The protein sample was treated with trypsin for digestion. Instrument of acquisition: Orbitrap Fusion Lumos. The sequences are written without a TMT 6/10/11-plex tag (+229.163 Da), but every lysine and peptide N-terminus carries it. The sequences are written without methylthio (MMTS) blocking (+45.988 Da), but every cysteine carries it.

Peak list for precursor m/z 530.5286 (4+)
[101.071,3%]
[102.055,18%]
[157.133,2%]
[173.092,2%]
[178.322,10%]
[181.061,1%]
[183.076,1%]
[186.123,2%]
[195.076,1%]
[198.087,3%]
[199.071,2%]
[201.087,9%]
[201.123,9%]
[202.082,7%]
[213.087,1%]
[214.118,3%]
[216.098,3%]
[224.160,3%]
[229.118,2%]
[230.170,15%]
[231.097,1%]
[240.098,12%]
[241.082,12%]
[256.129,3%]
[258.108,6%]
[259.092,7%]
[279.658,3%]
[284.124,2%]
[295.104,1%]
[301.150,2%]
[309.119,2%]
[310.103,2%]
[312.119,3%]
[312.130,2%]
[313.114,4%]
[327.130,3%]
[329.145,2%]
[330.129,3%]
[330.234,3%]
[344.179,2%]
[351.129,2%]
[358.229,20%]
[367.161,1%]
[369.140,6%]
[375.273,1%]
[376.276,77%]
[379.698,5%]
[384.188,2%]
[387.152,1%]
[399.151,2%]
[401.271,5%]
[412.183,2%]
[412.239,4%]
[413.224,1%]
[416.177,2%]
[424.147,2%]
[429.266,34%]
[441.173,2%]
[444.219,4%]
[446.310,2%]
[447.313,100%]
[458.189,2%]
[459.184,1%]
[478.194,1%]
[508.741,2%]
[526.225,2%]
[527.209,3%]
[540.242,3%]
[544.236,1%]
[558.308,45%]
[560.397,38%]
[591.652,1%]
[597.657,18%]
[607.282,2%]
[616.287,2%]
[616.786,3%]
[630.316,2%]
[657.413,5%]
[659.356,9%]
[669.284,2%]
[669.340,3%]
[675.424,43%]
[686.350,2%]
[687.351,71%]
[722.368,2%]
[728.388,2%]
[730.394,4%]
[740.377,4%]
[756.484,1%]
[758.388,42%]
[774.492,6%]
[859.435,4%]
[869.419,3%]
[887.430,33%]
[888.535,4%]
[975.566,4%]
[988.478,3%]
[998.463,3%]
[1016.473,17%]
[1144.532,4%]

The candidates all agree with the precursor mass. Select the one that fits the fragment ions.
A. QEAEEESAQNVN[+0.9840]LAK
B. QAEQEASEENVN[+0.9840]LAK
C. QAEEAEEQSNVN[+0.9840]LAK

Option: C; peptide: QAEEAEEQSNVN[+0.9840]LAK. Matching the b and y ions to the spectrum gives 10 for A, 10 for B and 16 for C.

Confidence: 0.99
Marked peaks:
mz,ion
376.276,y1
447.313,y2
224.160,y2^2
560.397,y3
675.424,y4
774.492,y5
888.535,y6
975.566,y7
358.229,b1
429.266,b2
558.308,b3
687.351,b4
758.388,b5
887.430,b6
1016.473,b7
1144.532,b8
657.413,y4-18
412.239,b2-17
669.340,b4-18
740.377,b5-18
869.419,b6-18
998.463,b7-18
330.234,a1
401.271,a2
659.356,a4
730.394,a5
859.435,a6
988.478,a7
173.092,internal AE-28
183.076,internal AE-18
186.123,internal NV-28
198.087,internal QS-18
201.087,internal AE
201.123,internal N[+0.9840]L-28
202.082,internal SN
214.118,internal NV
216.098,internal QS
229.118,internal N[+0.9840]L
231.097,internal EE-28
240.098,internal EQ-18
241.082,internal EE-18
258.108,internal EQ
259.092,internal EE
301.150,internal SNV
312.119,internal AEE-18
329.145,internal NVN[+0.9840]
330.129,internal AEE
369.140,internal EEQ-18
387.152,internal EEQ
416.177,internal SNVN[+0.9840]
458.189,internal AEEQ
459.184,internal EQSN
101.071,imm. Q
102.055,imm. E
230.170,cleaved tag